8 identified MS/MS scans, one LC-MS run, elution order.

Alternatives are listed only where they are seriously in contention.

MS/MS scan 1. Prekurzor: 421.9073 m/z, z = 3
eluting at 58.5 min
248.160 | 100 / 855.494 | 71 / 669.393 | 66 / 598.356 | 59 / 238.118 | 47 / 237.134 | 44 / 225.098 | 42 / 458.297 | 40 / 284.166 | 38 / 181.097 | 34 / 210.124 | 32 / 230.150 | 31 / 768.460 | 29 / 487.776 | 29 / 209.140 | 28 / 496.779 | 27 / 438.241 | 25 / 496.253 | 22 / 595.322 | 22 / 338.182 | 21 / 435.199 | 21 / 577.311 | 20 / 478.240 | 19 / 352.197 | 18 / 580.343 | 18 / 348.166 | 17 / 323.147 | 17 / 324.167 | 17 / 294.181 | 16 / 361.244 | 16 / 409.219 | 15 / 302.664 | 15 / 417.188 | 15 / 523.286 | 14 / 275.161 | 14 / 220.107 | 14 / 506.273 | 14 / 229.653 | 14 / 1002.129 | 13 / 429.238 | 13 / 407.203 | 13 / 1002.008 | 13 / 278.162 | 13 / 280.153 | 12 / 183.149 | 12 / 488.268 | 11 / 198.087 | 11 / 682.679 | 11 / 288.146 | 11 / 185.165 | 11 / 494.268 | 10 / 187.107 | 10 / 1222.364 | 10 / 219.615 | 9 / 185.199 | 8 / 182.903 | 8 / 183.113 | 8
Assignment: ATVHSVAGT(-18.01)PITK
Confidence: probable
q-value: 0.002
Protein match: 3-isopropylmalate dehydratase, large subunit, putative (CT0614, Q8KER8)
Species: Chlorobaculum tepidum
Ions assigned:
248.160 | 100 [y2] / 855.494 | 71 [y9] / 669.393 | 66 [y7] / 598.356 | 59 [y6] / 238.118 | 47 [int. GT(-18.01)P] / 237.134 | 44 [int. VH] / 225.098 | 42 [int. HS] / 458.297 | 40 [y4] / 284.166 | 38 [?] / 181.097 | 34 [int. T(-18.01)P] / 210.124 | 32 [?] / 230.150 | 31 [y2-H2O] / 768.460 | 29 [y8] / 487.776 | 29 [y10-H2O 2+] / 209.140 | 28 [int. VH-CO] / 496.779 | 27 [y10 2+] / 438.241 | 25 [?] / 496.253 | 22 [b5] / 595.322 | 22 [b6] / 338.182 | 21 [int. TVH] / 435.199 | 21 [?] / 577.311 | 20 [b6-H2O] / 478.240 | 19 [b5-H2O] / 352.197 | 18 [?] / 580.343 | 18 [y6-H2O] / 348.166 | 17 [?] / 323.147 | 17 [?] / 324.167 | 17 [int. VHS] / 294.181 | 16 [int. T(-18.01)PI] / 361.244 | 16 [y3] / 409.219 | 15 [b4] / 302.664 | 15 [?] / 417.188 | 15 [?] / 523.286 | 14 [?] / 275.161 | 14 [?] / 220.107 | 14 [int. GT(-18.01)P-H2O] / 506.273 | 14 [?] / 229.653 | 14 [y4 2+] / 1002.129 | 13 [?] / 429.238 | 13 [?] / 407.203 | 13 [?] / 1002.008 | 13 [?] / 278.162 | 13 [?] / 280.153 | 12 [?] / 183.149 | 12 [?] / 488.268 | 11 [y10-NH3 2+] / 198.087 | 11 [?] / 682.679 | 11 [?] / 288.146 | 11 [?] / 185.165 | 11 [?] / 494.268 | 10 [?] / 187.107 | 10 [int. SV] / 1222.364 | 10 [?] / 219.615 | 9 [?] / 185.199 | 8 [?] / 182.903 | 8 [?] / 183.113 | 8 [?]

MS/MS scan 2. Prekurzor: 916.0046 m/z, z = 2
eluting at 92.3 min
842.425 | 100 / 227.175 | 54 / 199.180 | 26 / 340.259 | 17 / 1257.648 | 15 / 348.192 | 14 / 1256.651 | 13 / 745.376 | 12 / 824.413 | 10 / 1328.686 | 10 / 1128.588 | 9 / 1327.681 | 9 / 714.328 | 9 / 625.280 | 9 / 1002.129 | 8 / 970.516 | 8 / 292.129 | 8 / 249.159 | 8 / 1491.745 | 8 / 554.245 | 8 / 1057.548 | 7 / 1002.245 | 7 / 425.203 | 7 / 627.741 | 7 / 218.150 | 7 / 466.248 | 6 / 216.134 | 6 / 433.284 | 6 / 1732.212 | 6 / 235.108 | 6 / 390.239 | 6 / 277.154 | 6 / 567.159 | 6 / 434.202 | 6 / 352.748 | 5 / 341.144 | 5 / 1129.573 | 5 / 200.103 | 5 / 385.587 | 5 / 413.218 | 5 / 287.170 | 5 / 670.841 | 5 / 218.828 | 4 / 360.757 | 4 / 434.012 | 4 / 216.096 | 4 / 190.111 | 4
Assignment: LLIYAGAASKPPTEEAAK via the M+1 peak
Confidence: confident
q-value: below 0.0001
Protein match: ABC transporter, periplasmic substrate-binding protein (CT0670, Q8KEL8)
Species: Chlorobaculum tepidum
Ions assigned:
842.425 | 100 [y8] / 227.175 | 54 [b2] / 199.180 | 26 [a2] / 340.259 | 17 [b3] / 1257.648 | 15 [y13 13C] / 348.192 | 14 [int. IYA] / 1256.651 | 13 [y13] / 745.376 | 12 [y7] / 824.413 | 10 [y8-H2O] / 1328.686 | 10 [y14 13C] / 1128.588 | 9 [y11] / 1327.681 | 9 [y14] / 714.328 | 9 [?] / 625.280 | 9 [int. PPTEEA] / 1002.129 | 8 [?] / 970.516 | 8 [y9] / 292.129 | 8 [int. YAG] / 249.159 | 8 [int. IY-CO] / 1491.745 | 8 [?] / 554.245 | 8 [int. PPTEE] / 1057.548 | 7 [y10] / 1002.245 | 7 [?] / 425.203 | 7 [int. PPTE] / 627.741 | 7 [?] / 218.150 | 7 [y2] / 466.248 | 6 [?] / 216.134 | 6 [int. SK] / 433.284 | 6 [?] / 1732.212 | 6 [?] / 235.108 | 6 [int. YA] / 390.239 | 6 [int. LIY] / 277.154 | 6 [int. IY] / 567.159 | 6 [?] / 434.202 | 6 [?] / 352.748 | 5 [?] / 341.144 | 5 [?] / 1129.573 | 5 [?] / 200.103 | 5 [int. AGA] / 385.587 | 5 [?] / 413.218 | 5 [?] / 287.170 | 5 [int. ASK] / 670.841 | 5 [?] / 218.828 | 4 [?] / 360.757 | 4 [?] / 434.012 | 4 [?] / 216.096 | 4 [?] / 190.111 | 4 [?]

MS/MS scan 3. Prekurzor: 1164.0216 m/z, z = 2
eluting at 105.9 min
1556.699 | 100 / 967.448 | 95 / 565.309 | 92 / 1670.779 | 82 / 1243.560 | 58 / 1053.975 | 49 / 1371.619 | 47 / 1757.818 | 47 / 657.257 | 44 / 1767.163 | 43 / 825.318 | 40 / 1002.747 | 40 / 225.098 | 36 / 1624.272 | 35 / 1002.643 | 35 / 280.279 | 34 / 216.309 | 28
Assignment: GYPDHSLGQQFEGETDLYGGR via the M+1 peak
Confidence: probable
Could also be: GYPDHSLGQ(+0.98)QFEGETDLYGGR (unlikely)
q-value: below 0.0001
Protein match: Outer membrane protein assembly factor BamA (CT0266, Q8KFQ6)
Species: Chlorobaculum tepidum
Ions assigned, taking the likeliest candidate:
1556.699 | 100 [y14] / 967.448 | 95 [y9] / 565.309 | 92 [y5] / 1670.779 | 82 [?] / 1243.560 | 58 [y11] / 1053.975 | 49 [?] / 1371.619 | 47 [y12] / 1757.818 | 47 [?] / 657.257 | 44 [b6] / 1767.163 | 43 [?] / 825.318 | 40 [?] / 1002.747 | 40 [?] / 225.098 | 36 [int. HS] / 1624.272 | 35 [?] / 1002.643 | 35 [?] / 280.279 | 34 [?] / 216.309 | 28 [?]

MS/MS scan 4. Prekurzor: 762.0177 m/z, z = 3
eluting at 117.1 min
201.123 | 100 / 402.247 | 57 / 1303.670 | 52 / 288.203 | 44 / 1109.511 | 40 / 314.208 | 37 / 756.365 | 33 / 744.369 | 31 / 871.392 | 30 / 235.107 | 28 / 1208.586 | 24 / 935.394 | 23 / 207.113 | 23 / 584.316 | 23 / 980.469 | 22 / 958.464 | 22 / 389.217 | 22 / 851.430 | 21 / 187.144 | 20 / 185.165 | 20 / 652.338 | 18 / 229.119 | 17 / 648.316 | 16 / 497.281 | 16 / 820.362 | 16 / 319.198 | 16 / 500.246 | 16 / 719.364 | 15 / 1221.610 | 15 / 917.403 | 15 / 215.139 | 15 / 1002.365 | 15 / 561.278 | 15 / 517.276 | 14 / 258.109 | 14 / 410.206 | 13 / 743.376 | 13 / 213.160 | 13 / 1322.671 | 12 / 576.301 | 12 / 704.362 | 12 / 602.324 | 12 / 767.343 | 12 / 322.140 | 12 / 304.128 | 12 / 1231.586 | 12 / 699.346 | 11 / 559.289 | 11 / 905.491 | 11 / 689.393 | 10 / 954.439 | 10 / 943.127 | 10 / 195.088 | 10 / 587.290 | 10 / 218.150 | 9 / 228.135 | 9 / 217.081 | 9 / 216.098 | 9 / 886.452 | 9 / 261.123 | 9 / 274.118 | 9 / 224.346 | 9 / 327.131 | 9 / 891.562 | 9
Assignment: YPLIDGQGNFGSVDGDSPAAM(+15.99)R via the M+1 peak
Confidence: probable
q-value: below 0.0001
Protein match: DNA gyrase subunit A (gyrA, Q8KG27)
Species: Chlorobaculum tepidum
Ions assigned:
201.123 | 100 [?] / 402.247 | 57 [?] / 1303.670 | 52 [?] / 288.203 | 44 [?] / 1109.511 | 40 [?] / 314.208 | 37 [?] / 756.365 | 33 [y8-CH4SO] / 744.369 | 31 [?] / 871.392 | 30 [y9-CH4SO] / 235.107 | 28 [?] / 1208.586 | 24 [?] / 935.394 | 23 [y9] / 207.113 | 23 [?] / 584.316 | 23 [b5-H2O] / 980.469 | 22 [?] / 958.464 | 22 [b9] / 389.217 | 22 [?] / 851.430 | 21 [?] / 187.144 | 20 [?] / 185.165 | 20 [?] / 652.338 | 18 [?] / 229.119 | 17 [?] / 648.316 | 16 [y6] / 497.281 | 16 [y5-CH4SO] / 820.362 | 16 [y8] / 319.198 | 16 [?] / 500.246 | 16 [?] / 719.364 | 15 [?] / 1221.610 | 15 [?] / 917.403 | 15 [?] / 215.139 | 15 [?] / 1002.365 | 15 [?] / 561.278 | 15 [y5] / 517.276 | 14 [?] / 258.109 | 14 [?] / 410.206 | 13 [?] / 743.376 | 13 [?] / 213.160 | 13 [?] / 1322.671 | 12 [?] / 576.301 | 12 [?] / 704.362 | 12 [?] / 602.324 | 12 [b5] / 767.343 | 12 [?] / 322.140 | 12 [?] / 304.128 | 12 [?] / 1231.586 | 12 [b12-H2O] / 699.346 | 11 [y7-CH4SO] / 559.289 | 11 [?] / 905.491 | 11 [?] / 689.393 | 10 [?] / 954.439 | 10 [?] / 943.127 | 10 [?] / 195.088 | 10 [?] / 587.290 | 10 [?] / 218.150 | 9 [?] / 228.135 | 9 [?] / 217.081 | 9 [?] / 216.098 | 9 [?] / 886.452 | 9 [?] / 261.123 | 9 [b2] / 274.118 | 9 [?] / 224.346 | 9 [?] / 327.131 | 9 [?] / 891.562 | 9 [?]

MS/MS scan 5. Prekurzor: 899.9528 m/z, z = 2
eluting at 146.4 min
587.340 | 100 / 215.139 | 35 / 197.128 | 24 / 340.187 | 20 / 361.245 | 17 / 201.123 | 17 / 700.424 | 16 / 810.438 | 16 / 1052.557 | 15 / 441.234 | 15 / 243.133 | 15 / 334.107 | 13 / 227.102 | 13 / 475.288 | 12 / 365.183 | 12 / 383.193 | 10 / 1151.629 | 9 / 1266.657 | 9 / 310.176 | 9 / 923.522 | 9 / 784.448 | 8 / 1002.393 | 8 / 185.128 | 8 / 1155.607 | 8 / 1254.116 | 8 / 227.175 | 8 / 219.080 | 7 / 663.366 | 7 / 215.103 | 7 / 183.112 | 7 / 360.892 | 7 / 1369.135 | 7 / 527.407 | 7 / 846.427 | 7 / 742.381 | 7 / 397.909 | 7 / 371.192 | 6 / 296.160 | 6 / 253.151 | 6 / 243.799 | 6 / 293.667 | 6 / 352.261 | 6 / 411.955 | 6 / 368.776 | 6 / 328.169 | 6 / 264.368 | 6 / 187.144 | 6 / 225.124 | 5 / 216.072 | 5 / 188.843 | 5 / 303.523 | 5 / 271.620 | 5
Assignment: ELASMDVEIFSTGGTLK via the M+1 peak
Confidence: confident
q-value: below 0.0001
Protein match: Bifunctional purine biosynthesis protein PurH (purH, Q8KFK6)
Species: Chlorobaculum tepidum
Ions assigned:
587.340 | 100 [?] / 215.139 | 35 [a2] / 197.128 | 24 [?] / 340.187 | 20 [?] / 361.245 | 17 [y3] / 201.123 | 17 [?] / 700.424 | 16 [?] / 810.438 | 16 [y8] / 1052.557 | 15 [y10] / 441.234 | 15 [?] / 243.133 | 15 [b2] / 334.107 | 13 [int. SMD] / 227.102 | 13 [?] / 475.288 | 12 [y5] / 365.183 | 12 [?] / 383.193 | 10 [b4-H2O] / 1151.629 | 9 [y11] / 1266.657 | 9 [y12] / 310.176 | 9 [?] / 923.522 | 9 [y9] / 784.448 | 8 [?] / 1002.393 | 8 [?] / 185.128 | 8 [?] / 1155.607 | 8 [?] / 1254.116 | 8 [?] / 227.175 | 8 [?] / 219.080 | 7 [?] / 663.366 | 7 [y7] / 215.103 | 7 [?] / 183.112 | 7 [?] / 360.892 | 7 [?] / 1369.135 | 7 [?] / 527.407 | 7 [?] / 846.427 | 7 [?] / 742.381 | 7 [?] / 397.909 | 7 [?] / 371.192 | 6 [?] / 296.160 | 6 [b3-H2O] / 253.151 | 6 [?] / 243.799 | 6 [?] / 293.667 | 6 [?] / 352.261 | 6 [?] / 411.955 | 6 [?] / 368.776 | 6 [?] / 328.169 | 6 [?] / 264.368 | 6 [?] / 187.144 | 6 [?] / 225.124 | 5 [b2-H2O] / 216.072 | 5 [?] / 188.843 | 5 [?] / 303.523 | 5 [?] / 271.620 | 5 [?]

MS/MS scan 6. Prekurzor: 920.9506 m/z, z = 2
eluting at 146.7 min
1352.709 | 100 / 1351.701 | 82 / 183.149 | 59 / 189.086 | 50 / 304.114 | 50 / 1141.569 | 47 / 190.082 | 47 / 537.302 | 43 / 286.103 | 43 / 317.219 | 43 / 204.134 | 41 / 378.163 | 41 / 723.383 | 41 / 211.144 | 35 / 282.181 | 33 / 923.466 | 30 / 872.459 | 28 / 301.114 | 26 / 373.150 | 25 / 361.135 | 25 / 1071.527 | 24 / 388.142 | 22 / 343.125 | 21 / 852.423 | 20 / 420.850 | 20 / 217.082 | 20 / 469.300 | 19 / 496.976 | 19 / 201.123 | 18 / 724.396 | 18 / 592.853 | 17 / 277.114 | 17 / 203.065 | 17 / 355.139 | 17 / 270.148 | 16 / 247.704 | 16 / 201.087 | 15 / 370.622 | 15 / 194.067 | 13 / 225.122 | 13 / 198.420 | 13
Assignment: TSDGQPIAFAEWGYLGK via the M+1 peak
Confidence: confident
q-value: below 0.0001
Protein match: site-specific DNA-methyltransferase (adenine-specific) (CT1159, Q8KD95)
Species: Chlorobaculum tepidum
Ions assigned:
1352.709 | 100 [y12 13C] / 1351.701 | 82 [y12] / 183.149 | 59 [int. PI-CO] / 189.086 | 50 [b2] / 304.114 | 50 [b3] / 1141.569 | 47 [y10] / 190.082 | 47 [?] / 537.302 | 43 [y5] / 286.103 | 43 [b3-H2O] / 317.219 | 43 [y3] / 204.134 | 41 [y2] / 378.163 | 41 [?] / 723.383 | 41 [y6] / 211.144 | 35 [int. PI] / 282.181 | 33 [int. PIA] / 923.466 | 30 [y8] / 872.459 | 28 [?] / 301.114 | 26 [int. DGQ] / 373.150 | 25 [int. EWG] / 361.135 | 25 [b4] / 1071.527 | 24 [?] / 388.142 | 22 [?] / 343.125 | 21 [b4-H2O] / 852.423 | 20 [y7] / 420.850 | 20 [?] / 217.082 | 20 [?] / 469.300 | 19 [?] / 496.976 | 19 [?] / 201.123 | 18 [?] / 724.396 | 18 [?] / 592.853 | 17 [?] / 277.114 | 17 [?] / 203.065 | 17 [int. SD] / 355.139 | 17 [int. EWG-H2O] / 270.148 | 16 [?] / 247.704 | 16 [?] / 201.087 | 15 [int. AE] / 370.622 | 15 [?] / 194.067 | 13 [?] / 225.122 | 13 [?] / 198.420 | 13 [?]

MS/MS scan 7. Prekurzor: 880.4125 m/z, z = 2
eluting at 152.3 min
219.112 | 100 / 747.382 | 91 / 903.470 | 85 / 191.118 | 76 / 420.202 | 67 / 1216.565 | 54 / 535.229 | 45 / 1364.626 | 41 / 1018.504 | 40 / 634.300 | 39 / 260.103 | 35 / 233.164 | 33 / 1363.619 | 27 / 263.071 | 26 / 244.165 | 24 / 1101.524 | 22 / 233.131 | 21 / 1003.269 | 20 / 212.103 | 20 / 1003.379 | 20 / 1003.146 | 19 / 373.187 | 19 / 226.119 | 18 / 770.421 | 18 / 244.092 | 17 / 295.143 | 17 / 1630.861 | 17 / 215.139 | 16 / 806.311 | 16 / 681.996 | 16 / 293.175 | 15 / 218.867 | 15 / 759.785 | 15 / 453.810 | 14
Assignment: AFIFDM(+15.99)DGVLVDNMR via the M+1 peak
Confidence: confident
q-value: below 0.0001
Protein match: Hydrolase, haloacid dehalogenase-like family (CT0014, Q8KGF4)
Species: Chlorobaculum tepidum
Ions assigned:
219.112 | 100 [b2] / 747.382 | 91 [y6] / 903.470 | 85 [y8] / 191.118 | 76 [a2] / 420.202 | 67 [y3] / 1216.565 | 54 [y11-CH4SO] / 535.229 | 45 [y4] / 1364.626 | 41 [?] / 1018.504 | 40 [y9] / 634.300 | 39 [y5] / 260.103 | 35 [?] / 233.164 | 33 [?] / 1363.619 | 27 [?] / 263.071 | 26 [int. DM(+15.99)] / 244.165 | 24 [?] / 1101.524 | 22 [?] / 233.131 | 21 [?] / 1003.269 | 20 [?] / 212.103 | 20 [?] / 1003.379 | 20 [?] / 1003.146 | 19 [?] / 373.187 | 19 [?] / 226.119 | 18 [?] / 770.421 | 18 [?] / 244.092 | 17 [?] / 295.143 | 17 [?] / 1630.861 | 17 [?] / 215.139 | 16 [?] / 806.311 | 16 [?] / 681.996 | 16 [?] / 293.175 | 15 [?] / 218.867 | 15 [?] / 759.785 | 15 [?] / 453.810 | 14 [?]

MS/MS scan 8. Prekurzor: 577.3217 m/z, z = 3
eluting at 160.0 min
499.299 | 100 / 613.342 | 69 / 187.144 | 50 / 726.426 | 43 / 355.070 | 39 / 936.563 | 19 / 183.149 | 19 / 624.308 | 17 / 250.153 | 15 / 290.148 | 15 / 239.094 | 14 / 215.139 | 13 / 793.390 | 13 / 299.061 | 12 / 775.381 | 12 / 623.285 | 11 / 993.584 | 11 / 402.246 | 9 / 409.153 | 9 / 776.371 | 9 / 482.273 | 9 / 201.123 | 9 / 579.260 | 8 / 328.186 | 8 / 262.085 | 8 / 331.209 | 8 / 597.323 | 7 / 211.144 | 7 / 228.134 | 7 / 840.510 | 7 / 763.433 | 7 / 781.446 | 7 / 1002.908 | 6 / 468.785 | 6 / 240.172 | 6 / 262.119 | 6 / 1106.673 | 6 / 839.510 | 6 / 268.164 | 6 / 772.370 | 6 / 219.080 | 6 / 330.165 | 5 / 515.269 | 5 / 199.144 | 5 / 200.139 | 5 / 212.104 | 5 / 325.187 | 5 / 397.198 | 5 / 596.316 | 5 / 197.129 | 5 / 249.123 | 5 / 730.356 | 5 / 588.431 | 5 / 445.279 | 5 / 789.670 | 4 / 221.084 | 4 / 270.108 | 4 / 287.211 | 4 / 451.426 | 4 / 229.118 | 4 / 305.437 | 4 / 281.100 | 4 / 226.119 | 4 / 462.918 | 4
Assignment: TIFNM(+15.99)LGPIINPAGVR via the M+1 peak
Confidence: confident
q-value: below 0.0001
Protein match: Anthranilate phosphoribosyltransferase (trpD, Q8KC17)
Species: Chlorobaculum tepidum
Ions assigned:
499.299 | 100 [y5] / 613.342 | 69 [y6] / 187.144 | 50 [a2] / 726.426 | 43 [y7] / 355.070 | 39 [?] / 936.563 | 19 [y9] / 183.149 | 19 [int. PI-CO] / 624.308 | 17 [?] / 250.153 | 15 [y5 2+] / 290.148 | 15 [?] / 239.094 | 14 [?] / 215.139 | 13 [b2] / 793.390 | 13 [b7] / 299.061 | 12 [?] / 775.381 | 12 [b7-H2O] / 623.285 | 11 [b5] / 993.584 | 11 [y10] / 402.246 | 9 [y4] / 409.153 | 9 [int. FNM(+15.99)] / 776.371 | 9 [b7-NH3] / 482.273 | 9 [y5-NH3] / 201.123 | 9 [?] / 579.260 | 8 [?] / 328.186 | 8 [?] / 262.085 | 8 [int. NM(+15.99)] / 331.209 | 8 [y3] / 597.323 | 7 [y6-NH3 13C] / 211.144 | 7 [int. PI] / 228.134 | 7 [int. IN] / 840.510 | 7 [y8 13C] / 763.433 | 7 [?] / 781.446 | 7 [?] / 1002.908 | 6 [?] / 468.785 | 6 [y9 2+] / 240.172 | 6 [?] / 262.119 | 6 [int. FN] / 1106.673 | 6 [y11] / 839.510 | 6 [y8] / 268.164 | 6 [int. LGP] / 772.370 | 6 [?] / 219.080 | 6 [?] / 330.165 | 5 [?] / 515.269 | 5 [?] / 199.144 | 5 [?] / 200.139 | 5 [int. IN-CO] / 212.104 | 5 [int. NP] / 325.187 | 5 [int. INP] / 397.198 | 5 [?] / 596.316 | 5 [y6-NH3] / 197.129 | 5 [b2-H2O] / 249.123 | 5 [?] / 730.356 | 5 [?] / 588.431 | 5 [?] / 445.279 | 5 [?] / 789.670 | 4 [?] / 221.084 | 4 [?] / 270.108 | 4 [?] / 287.211 | 4 [?] / 451.426 | 4 [?] / 229.118 | 4 [?] / 305.437 | 4 [?] / 281.100 | 4 [?] / 226.119 | 4 [int. PAG] / 462.918 | 4 [?]

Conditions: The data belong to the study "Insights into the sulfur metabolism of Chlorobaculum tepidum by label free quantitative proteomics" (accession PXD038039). Source species: Chlorobaculum tepidum TLS. Sample details: material: whole cell lysate; time: 20 hours post incubation. Proteins were digested with trypsin. Fragmentation used: HCD.